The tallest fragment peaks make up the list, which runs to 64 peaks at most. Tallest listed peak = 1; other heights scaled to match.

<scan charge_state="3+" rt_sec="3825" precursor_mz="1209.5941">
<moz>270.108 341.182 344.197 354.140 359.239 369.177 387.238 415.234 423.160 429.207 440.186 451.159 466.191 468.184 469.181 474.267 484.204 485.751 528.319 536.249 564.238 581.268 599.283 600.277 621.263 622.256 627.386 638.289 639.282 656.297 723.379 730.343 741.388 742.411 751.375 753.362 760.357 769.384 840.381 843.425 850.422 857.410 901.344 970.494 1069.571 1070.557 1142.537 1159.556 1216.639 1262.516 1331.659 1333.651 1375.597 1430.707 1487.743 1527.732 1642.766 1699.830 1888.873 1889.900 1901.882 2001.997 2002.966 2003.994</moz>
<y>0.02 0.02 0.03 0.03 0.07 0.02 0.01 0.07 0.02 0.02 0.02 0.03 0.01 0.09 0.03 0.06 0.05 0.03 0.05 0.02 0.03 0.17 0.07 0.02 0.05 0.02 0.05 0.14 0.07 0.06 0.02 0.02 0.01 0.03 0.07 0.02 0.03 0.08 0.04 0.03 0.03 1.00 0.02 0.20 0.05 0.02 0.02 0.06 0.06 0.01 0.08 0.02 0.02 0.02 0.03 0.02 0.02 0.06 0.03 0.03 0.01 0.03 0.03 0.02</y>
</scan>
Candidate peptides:
#1 (cam)-EANNLGIPVFAIVDTNSDPDGVDFVIPGNDDAIR - less likely, 20%
#2 E(cam)ANNLGIPVFAIVDTNSDPDGVDFVIPGNDDAIR - less likely, 15%
Same sequence; the site is what is uncertain.
Fragment assignments, assuming the first:
359.24 → y(3)
474.27 → y(4)
760.36 → y(7)
857.41 → y(8)
429.21 → y(8)++
970.49 → y(9)
485.75 → y(9)++
1069.57 → y(10)
1216.64 → y(11)
1331.66 → y(12)
1430.71 → y(13)
1487.74 → y(14)
1699.83 → y(16)
850.42 → y(16)++
1901.88 → y(18)
599.28 → b(5)
656.30 → b(6)
769.38 → b(7)
840.38 → y(8)-NH3
354.14 → b(3)-H2O
468.18 → b(4)-H2O
581.27 → b(5)-H2O
638.29 → b(6)-H2O
639.28 → b(6)-NH3
751.38 → b(7)-H2O
741.39 → a(7)
270.11 → PDG internal
344.20 → PVF internal
369.18 → PDGV internal
415.23 → PVFA internal
484.20 → PDGVD internal
528.32 → PVFAI internal
627.39 → PVFAIV internal

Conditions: The sample: method: data-dependent acquisition. Peptides were generated by digestion with trypsin. How were the ions fragmented? By HCD.